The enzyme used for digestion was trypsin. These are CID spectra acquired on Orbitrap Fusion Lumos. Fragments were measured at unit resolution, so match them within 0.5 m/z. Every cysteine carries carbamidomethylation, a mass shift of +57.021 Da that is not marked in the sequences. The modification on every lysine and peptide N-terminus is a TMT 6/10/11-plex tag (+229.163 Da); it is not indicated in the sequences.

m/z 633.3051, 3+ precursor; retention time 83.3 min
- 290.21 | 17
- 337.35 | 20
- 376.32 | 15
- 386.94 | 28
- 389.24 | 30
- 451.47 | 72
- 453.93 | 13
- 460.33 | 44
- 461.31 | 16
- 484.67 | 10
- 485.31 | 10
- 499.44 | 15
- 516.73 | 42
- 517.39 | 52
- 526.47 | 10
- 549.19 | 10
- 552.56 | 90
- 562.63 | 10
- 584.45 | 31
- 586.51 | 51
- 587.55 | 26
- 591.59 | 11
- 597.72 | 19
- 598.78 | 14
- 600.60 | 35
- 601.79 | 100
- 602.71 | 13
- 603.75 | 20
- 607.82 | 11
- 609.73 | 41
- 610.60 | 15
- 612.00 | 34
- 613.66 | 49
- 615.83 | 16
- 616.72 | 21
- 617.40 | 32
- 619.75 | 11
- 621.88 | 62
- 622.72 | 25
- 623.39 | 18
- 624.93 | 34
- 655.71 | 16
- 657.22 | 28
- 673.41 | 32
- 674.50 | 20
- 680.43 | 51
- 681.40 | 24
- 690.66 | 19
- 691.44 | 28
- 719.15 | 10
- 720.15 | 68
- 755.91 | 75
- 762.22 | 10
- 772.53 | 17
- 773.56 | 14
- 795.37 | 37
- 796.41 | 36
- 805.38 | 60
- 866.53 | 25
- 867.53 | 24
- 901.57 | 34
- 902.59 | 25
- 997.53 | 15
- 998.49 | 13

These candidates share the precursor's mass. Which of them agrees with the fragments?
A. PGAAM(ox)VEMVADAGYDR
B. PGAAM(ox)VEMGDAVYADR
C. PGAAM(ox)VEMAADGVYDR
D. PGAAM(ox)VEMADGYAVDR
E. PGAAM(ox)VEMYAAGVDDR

Answer: D
Matching b and y ions: 9 for A, 10 for B, 12 for C, 14 for D and 9 for E.

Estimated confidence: confident
Labelled peaks:
ion	m/z
y2	290.21
y3	389.24
y4	460.33
y4+i	461.31
y9(2+)	499.44
b8(2+)	516.73
b4	526.47
b9(2+)	552.56
b10(2+)	609.73
y11(2+)	613.66
y5	623.39
b5	673.41
y6	680.43
y6+i	681.40
b12(2+)	720.15
b6	772.53
y7	795.37
b14(2+)	805.38
y8	866.53
b7	901.57
b7+i	902.59
y9	997.53